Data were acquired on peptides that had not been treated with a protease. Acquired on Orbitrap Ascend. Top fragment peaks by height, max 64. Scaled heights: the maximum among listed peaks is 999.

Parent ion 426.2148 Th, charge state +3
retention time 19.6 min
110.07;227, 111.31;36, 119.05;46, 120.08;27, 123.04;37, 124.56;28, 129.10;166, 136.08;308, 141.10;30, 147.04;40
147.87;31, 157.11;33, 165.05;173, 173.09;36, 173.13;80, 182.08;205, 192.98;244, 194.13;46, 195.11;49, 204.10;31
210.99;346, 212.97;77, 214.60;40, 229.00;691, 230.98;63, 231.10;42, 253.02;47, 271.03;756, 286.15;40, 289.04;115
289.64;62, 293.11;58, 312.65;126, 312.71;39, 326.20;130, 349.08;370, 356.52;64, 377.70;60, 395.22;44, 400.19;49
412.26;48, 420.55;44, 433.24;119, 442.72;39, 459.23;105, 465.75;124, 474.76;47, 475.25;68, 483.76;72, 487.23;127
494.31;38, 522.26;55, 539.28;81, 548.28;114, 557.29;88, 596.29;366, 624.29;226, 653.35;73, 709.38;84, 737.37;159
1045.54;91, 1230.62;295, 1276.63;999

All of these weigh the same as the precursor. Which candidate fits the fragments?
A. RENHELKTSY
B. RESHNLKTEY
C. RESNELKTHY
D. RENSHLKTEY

Candidate D, RENSHLKTEY.

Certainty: very strong
Peaks accounted for: 110.07 -> imm(H), 136.08 -> imm(Y), 182.08 -> y1, 286.15 -> b2, 293.11 -> y2-18, 312.65 -> b5^2, 400.19 -> b3, 433.24 -> b7^2, 459.23 -> a4, 474.76 -> b8-18^2, 475.25 -> b8-17^2, 483.76 -> b8^2, 487.23 -> b4, 539.28 -> b9-18^2, 548.28 -> b9^2, 596.29 -> a5, 624.29 -> b5, 653.35 -> y5, 709.38 -> a6, 737.37 -> b6, 1276.63 -> precursor